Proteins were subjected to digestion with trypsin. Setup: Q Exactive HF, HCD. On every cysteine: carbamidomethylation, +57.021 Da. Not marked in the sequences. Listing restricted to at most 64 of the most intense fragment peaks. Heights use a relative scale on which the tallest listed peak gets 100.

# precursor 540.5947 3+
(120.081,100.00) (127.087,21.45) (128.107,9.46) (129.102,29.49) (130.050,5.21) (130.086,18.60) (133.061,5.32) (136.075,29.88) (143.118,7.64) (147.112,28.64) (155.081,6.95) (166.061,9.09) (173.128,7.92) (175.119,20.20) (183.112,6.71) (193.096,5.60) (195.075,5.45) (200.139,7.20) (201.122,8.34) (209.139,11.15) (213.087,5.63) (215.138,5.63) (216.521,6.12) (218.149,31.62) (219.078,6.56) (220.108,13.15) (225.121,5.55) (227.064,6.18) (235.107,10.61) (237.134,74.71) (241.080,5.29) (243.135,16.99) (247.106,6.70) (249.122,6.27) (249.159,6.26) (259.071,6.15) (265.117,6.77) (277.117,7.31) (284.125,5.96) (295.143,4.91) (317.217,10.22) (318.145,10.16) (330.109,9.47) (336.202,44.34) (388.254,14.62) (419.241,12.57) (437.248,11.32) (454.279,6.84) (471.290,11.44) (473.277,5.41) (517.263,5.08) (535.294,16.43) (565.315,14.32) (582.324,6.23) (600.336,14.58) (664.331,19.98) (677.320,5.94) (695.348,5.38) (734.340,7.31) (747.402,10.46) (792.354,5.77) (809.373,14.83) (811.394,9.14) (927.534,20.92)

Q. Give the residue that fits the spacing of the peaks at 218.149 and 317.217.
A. It works out to 99.068, which fits valine (V) (residue mass 99.068).

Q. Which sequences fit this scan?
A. VHVTQEDFEM(ox)AVAK
P(correct): 0.99
Other contenders: none found

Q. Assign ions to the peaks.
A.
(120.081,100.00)[imm(F)] (127.087,21.45)[?] (128.107,9.46)[?] (129.102,29.49)[y(1)-H2O] (130.050,5.21)[?] (130.086,18.60)[y(1)-NH3] (133.061,5.32)[?] (136.075,29.88)[?] (143.118,7.64)[?] (147.112,28.64)[y(1)] (155.081,6.95)[?] (166.061,9.09)[?] (173.128,7.92)[?] (175.119,20.20)[?] (183.112,6.71)[?] (193.096,5.60)[?] (195.075,5.45)[?] (200.139,7.20)[y(2)-H2O] (201.122,8.34)[y(2)-NH3] (209.139,11.15)[a(2)] (213.087,5.63)[?] (215.138,5.63)[?] (216.521,6.12)[?] (218.149,31.62)[y(2)] (219.078,6.56)[int. M(ox)A] (220.108,13.15)[?] (225.121,5.55)[?] (227.064,6.18)[?] (235.107,10.61)[?] (237.134,74.71)[b(2)] (241.080,5.29)[?] (243.135,16.99)[?] (247.106,6.70)[?] (249.122,6.27)[int. FE-CO] (249.159,6.26)[?] (259.071,6.15)[?] (265.117,6.77)[?] (277.117,7.31)[int. FE] (284.125,5.96)[?] (295.143,4.91)[?] (317.217,10.22)[y(3)] (318.145,10.16)[int. M(ox)AV] (330.109,9.47)[?] (336.202,44.34)[b(3)] (388.254,14.62)[y(4)] (419.241,12.57)[b(4)-H2O] (437.248,11.32)[b(4)] (454.279,6.84)[?] (471.290,11.44)[y(5)-CH4SO] (473.277,5.41)[?] (517.263,5.08)[?] (535.294,16.43)[y(5)] (565.315,14.32)[?] (582.324,6.23)[?] (600.336,14.58)[y(6)-CH4SO] (664.331,19.98)[y(6)] (677.320,5.94)[b(6)-NH3] (695.348,5.38)[?] (734.340,7.31)[?] (747.402,10.46)[y(7)-CH4SO] (792.354,5.77)[b(7)-NH3] (809.373,14.83)[b(7)] (811.394,9.14)[y(7)] (927.534,20.92)[?]

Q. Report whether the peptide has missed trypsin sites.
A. None.

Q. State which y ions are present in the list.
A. y1, y2, y3, y4, y5, y6 and y7.